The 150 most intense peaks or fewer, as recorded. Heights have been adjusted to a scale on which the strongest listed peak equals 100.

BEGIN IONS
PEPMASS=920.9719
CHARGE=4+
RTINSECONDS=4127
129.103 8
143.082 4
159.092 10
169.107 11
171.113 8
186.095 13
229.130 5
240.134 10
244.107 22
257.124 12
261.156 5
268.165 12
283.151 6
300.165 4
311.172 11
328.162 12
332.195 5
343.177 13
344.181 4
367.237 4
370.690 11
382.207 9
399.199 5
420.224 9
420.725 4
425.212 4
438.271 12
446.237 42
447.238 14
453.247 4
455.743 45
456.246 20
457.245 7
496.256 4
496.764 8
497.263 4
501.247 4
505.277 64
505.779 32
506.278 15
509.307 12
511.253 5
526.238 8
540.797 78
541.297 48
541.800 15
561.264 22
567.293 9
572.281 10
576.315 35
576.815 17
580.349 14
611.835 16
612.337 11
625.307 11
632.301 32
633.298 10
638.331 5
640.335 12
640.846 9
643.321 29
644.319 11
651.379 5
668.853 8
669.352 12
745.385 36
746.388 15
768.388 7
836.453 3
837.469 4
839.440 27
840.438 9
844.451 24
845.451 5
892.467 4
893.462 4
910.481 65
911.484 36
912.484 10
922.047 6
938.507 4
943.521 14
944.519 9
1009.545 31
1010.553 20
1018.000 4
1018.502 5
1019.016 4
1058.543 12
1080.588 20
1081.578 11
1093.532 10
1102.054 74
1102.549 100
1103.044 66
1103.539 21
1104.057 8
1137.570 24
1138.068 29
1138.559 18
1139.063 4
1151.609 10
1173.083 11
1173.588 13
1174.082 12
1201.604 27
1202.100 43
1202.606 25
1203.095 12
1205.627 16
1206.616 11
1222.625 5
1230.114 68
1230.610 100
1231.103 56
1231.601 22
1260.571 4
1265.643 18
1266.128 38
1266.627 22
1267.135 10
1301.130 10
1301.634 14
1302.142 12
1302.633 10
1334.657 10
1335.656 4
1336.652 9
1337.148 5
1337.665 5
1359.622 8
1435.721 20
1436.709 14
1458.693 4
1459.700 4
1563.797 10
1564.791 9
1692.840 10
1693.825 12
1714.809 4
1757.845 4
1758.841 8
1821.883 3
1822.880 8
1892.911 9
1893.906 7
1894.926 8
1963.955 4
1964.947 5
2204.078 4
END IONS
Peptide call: WGVSAAAPVAVAAAGGAAPAAAAEEKTEFDVVLADGGANK - 0.99
Modifications: none
Precursor mass error: +2.8 ppm
Backbone bonds with an ion: 33 of 39
Measured neutral mass: 3679.858 Da
Peak labels:
y26^2 M+1	1230.610
y22^2 M+1	1102.549
y22^2	1102.054
y26^2	1230.114
y22^2 M+2	1103.044
b10	910.481
y26^2 M+2	1231.103
y25^2 M+1	1202.100
y5	446.237
b10 M+1	911.484
y8	745.385
y7	632.301
b11	1009.545
y23^2 M+1	1138.068
b7	643.321
y25^2	1201.604
b9	839.440
y25^2 M+2	1202.606
y9	844.451
y23^2	1137.570
y26^2 M+3	1231.601
y6	561.264
b2	244.107
y22^2 M+3	1103.539
b12	1080.588
y14	1435.721
b11 M+1	1010.553
y27^2	1265.643
y12	1205.627
y8 M+1	746.388
y28^2 M+1	1301.634
y10	943.521
y5 M+1	447.238
y24^2 M+1	1173.588
b3	343.177
y24^2 M+2	1174.082
internal APV	268.165
internal PVAVAA	509.307
internal AAGG	257.124
internal PVAVA	438.271
y28^2 M+2	1302.142
y11	1058.543
b7-18	625.307
y24^2	1173.083
b7 M+1	644.319
internal AAAP	311.172
internal AAP	240.134
y13	1334.657
y7 M+1	633.298
y28^2 M+3	1302.633
b10 M+2	912.484
b6	572.281
y28^2	1301.130
y15	1563.797
b13	1151.609
immonium W	159.092
y16	1692.840
y22-17^2	1093.532
b9 M+1	840.438
y10 M+1	944.519
y18	1892.911
y29^2	1336.652
internal PAAAA	382.207
y15 M+1	1564.791
internal VA	171.113
y1-18	129.103
y18 M+1	1893.906
y2	261.156
y20^2 M+1	1018.502
y9 M+1	845.451
y29^2 M+1	1337.148
y3	332.195
y19 M+1	1964.947
internal PAAAAE	511.253
y20^2	1018.000
b10-18	892.467
internal AA	143.082
y19	1963.955
b5	501.247
internal PVAV	367.237
b3 M+1	344.181
y13 M+1	1335.656
y17	1821.883

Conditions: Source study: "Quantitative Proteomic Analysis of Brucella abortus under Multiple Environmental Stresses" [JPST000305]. Sample species: Brucella abortus. The protease here was trypsin. The experiment used Q Exactive as its mass spectrometer.